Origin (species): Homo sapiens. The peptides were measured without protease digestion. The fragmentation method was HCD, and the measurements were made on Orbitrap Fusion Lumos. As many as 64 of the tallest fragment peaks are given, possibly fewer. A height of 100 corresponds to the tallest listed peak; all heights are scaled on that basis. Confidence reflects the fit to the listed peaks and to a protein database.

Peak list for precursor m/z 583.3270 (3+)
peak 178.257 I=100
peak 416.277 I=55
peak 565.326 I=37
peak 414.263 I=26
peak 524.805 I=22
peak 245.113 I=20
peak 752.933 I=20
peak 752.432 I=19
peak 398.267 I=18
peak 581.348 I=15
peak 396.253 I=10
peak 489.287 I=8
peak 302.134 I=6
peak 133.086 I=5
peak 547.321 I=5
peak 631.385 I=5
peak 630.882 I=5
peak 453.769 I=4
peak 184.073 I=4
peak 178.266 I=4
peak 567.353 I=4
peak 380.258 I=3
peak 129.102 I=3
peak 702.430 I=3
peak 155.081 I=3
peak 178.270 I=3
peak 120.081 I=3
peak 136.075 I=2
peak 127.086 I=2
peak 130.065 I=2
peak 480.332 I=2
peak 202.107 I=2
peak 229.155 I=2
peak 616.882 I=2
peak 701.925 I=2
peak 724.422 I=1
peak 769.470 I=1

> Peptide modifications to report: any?
No reportable modification.

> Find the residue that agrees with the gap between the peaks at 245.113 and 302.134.
Here the gap is 57.021, a match for glycine (G) with its residue mass of 57.021.

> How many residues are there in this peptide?
Peptide length = 16 residues.

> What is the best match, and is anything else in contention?
GLVRFPVHAALVWGPE
ID confidence: 0.99

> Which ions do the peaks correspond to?
immonium F: 120.081
y2: 245.113
y3: 302.134
b8^2: 453.769
b9^2: 489.287
b10^2: 524.805
b11^2: 581.348
b12^2: 630.882
b12^2 M+1: 631.385
b14^2: 752.432
b14^2 M+1: 752.933
b7: 769.470

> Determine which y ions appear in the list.
y2 and y3.

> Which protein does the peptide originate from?
Stromelysin-3 (MMP11, P24347), residues 381 to 396.

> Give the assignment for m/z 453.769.
The ion at m/z 453.769 is b8^2, corresponding to the first 8 residues (GLVRFPVH), charge 2+.